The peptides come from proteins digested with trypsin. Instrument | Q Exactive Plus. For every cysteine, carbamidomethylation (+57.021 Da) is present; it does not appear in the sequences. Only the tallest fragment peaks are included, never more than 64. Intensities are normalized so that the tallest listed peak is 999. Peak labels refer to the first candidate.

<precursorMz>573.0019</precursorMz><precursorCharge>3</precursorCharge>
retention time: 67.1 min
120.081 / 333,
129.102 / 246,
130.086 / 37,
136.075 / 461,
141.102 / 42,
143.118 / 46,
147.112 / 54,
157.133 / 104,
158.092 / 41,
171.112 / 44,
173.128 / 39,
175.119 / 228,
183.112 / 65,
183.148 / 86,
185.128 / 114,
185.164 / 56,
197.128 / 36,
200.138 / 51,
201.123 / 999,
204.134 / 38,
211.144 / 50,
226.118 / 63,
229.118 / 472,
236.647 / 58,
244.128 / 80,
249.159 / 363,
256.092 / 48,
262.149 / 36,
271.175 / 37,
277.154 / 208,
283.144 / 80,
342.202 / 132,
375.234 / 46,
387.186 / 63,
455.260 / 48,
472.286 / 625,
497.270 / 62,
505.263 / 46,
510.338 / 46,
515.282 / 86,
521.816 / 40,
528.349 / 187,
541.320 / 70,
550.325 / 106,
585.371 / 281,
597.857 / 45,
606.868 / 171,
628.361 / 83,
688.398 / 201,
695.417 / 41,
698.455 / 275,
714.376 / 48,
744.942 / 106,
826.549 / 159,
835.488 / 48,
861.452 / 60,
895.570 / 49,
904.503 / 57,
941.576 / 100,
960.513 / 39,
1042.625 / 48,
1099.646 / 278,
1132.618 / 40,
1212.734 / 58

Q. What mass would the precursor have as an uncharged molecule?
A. (m/z − 1.00728) × 3 = 1715.984 Da.

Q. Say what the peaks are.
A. 175.119 = y1, 262.149 = y2, 375.234 = y3, 472.286 = y4, 236.647 = y4^2, 585.371 = y5, 698.455 = y6, 826.549 = y7, 941.576 = y8, 1042.625 = y9, 521.816 = y9^2, 1099.646 = y10, 550.325 = y10^2, 1212.734 = y11, 606.868 = y11^2, 688.398 = y12^2, 744.942 = y13^2, 229.118 = b2, 342.202 = b3, 505.263 = b4, 1132.618 = b10, 158.092 = y1-NH3, 455.260 = y4-NH3, 541.320 = y10-H2O^2, 597.857 = y11-H2O^2, 201.123 = a2, 143.118 = int. IG-CO, 171.112 = int. IG, 183.148 = int. LP-CO, 211.144 = int. LP, 244.128 = int. DK, 249.159 = int. LY-CO, 277.154 = int. LY, 387.186 = int. IGTD, 136.075 = imm Y

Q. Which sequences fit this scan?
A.
  DLLYIGTDKLLPISR - confident, 99%

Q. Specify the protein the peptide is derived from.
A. H/ACA ribonucleoprotein complex subunit (PTTT1_LOCUS2394, A0A8J9X2L0), residues 70 to 84.